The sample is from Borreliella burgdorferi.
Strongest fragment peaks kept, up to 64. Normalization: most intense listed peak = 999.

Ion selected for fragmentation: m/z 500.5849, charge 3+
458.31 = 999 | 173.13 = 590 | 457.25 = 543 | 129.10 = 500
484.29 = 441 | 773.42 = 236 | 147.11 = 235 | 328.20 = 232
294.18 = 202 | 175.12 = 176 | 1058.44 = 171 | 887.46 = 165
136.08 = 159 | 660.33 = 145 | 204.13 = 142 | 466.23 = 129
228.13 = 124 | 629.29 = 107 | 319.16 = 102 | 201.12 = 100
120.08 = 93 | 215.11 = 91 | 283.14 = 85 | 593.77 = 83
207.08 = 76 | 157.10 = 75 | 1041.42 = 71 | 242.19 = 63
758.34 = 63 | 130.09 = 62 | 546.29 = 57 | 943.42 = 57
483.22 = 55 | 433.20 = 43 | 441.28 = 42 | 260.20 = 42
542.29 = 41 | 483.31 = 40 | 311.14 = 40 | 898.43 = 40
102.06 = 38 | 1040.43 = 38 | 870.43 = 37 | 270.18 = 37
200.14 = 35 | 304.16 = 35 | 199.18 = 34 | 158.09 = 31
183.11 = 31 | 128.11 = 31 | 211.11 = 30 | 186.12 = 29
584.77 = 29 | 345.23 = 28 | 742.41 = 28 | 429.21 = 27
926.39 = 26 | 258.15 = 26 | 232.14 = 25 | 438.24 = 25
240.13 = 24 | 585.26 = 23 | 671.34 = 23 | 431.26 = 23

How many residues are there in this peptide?
The peptide has 13 residues.

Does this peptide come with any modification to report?
Yes. What should be reported: deamidation on N5.

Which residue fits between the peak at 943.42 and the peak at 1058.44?
For a gap of 115.02, the match is asparagine (N) with deamidation, with residue mass 115.03.

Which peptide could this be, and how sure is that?
- SIIKN[Deamidated]GQEYFDGK: confident, 98%

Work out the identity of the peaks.
E immonium at 102.06, F immonium at 120.08, y1-H2O at 129.10, y1-NH3 at 130.09, Y immonium at 136.08, y1 at 147.11, a2 at 173.13, b2-H2O at 183.11, y2-H2O at 186.12, b2 at 201.12, y2 at 204.13, y3 at 319.16, int KN[Deamidated]GQ at 429.21, y4 at 466.23, y10-H2O^2+ at 584.77, y10-NH3^2+ at 585.26, y10^2+ at 593.77, y5 at 629.29, b7 at 742.41, y6 at 758.34, y8-NH3 at 926.39, y8 at 943.42, y9-H2O at 1040.43, y9-NH3 at 1041.42, y9 at 1058.44